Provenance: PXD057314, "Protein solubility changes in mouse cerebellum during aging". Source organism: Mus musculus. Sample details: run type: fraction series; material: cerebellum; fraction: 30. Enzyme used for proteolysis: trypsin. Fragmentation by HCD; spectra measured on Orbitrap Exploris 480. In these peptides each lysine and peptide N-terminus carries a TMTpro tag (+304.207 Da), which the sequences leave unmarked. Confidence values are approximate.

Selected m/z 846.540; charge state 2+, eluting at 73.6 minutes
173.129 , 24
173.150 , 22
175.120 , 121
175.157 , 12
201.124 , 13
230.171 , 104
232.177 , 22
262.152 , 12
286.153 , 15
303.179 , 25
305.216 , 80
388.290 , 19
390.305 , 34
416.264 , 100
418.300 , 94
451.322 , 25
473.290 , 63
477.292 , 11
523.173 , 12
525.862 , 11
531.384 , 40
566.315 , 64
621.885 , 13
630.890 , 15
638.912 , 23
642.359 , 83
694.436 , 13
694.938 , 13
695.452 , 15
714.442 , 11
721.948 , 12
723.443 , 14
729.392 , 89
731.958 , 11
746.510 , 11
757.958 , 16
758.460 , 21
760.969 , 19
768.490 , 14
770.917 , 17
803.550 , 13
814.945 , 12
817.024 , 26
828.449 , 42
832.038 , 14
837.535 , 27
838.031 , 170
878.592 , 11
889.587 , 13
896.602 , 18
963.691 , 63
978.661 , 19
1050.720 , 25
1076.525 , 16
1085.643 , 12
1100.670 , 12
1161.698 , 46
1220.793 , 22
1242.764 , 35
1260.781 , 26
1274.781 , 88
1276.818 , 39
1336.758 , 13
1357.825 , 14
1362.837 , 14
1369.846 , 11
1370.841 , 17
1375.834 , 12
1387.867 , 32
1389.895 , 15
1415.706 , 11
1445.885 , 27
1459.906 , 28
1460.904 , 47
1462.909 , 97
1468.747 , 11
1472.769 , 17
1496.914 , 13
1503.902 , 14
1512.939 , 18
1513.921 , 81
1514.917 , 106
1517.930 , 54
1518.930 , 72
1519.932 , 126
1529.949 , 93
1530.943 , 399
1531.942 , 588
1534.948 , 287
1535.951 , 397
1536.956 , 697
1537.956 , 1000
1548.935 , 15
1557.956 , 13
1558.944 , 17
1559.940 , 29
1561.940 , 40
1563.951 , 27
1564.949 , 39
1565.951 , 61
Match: ILKSPEIQR
Estimated probability: 99%
Chemical formula: C64[13C]14H136N16[15N]4O20; Share of listed intensity explained: 18%; Protein match: Large ribosomal subunit protein uL4 (Rpl4, Q9D8E6); Organism: Mus musculus; Residues whose order the peaks leave open: P5-E6
Peak annotations: y(1) at 175.120, y(2)-NH3 at 286.153, y(2) at 303.179, whole tag at 305.216, a(1) at 390.305, y(3) at 416.264, b(1) at 418.300, b(4)++ at 525.862, b(2) at 531.384, b(6)++ at 638.912, y(5) at 642.359, b(7)++ at 695.452, y(6) at 729.392, precursor-H2O++ at 837.535, precursor-NH3++ at 838.031, b(3) at 963.691, b(4) at 1050.720, y(7) at 1161.698, y(8) at 1274.781, b(6) at 1276.818, b(7) at 1389.895